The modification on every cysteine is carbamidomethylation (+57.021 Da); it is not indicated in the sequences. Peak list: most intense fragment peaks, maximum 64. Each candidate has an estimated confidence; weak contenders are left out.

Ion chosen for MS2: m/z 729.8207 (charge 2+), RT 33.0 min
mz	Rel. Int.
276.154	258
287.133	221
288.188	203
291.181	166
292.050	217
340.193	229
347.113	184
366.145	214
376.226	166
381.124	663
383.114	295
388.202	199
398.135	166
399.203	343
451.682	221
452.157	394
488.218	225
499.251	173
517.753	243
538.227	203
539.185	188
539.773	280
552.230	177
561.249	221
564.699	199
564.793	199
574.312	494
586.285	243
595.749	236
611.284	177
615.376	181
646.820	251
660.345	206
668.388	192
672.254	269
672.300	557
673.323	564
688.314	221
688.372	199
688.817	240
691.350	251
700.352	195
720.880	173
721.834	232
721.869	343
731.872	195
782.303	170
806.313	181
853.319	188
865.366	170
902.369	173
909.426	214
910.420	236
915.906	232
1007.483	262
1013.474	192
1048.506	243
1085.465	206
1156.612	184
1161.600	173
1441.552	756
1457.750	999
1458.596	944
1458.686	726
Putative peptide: CGYAVSTQCIDGK 60%
Measured neutral mass: 1457.627 Da
Peak assignments: 381.12 = b3, 452.16 = b4, 539.77 = y10 2+, 1007.48 = y9

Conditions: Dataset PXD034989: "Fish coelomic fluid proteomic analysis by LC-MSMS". Whole fluids stacked on NuPAGE gel and in-gel trypsin digested; HPLC fractions digested in solution. nanoLC on Aurora C18 column with 120 min (fluids) or 40 min (fractions) gradient, timsTOF Pro PASEF DDA. Digest: trypsin. What were the spectra measured on? timsTOF Pro.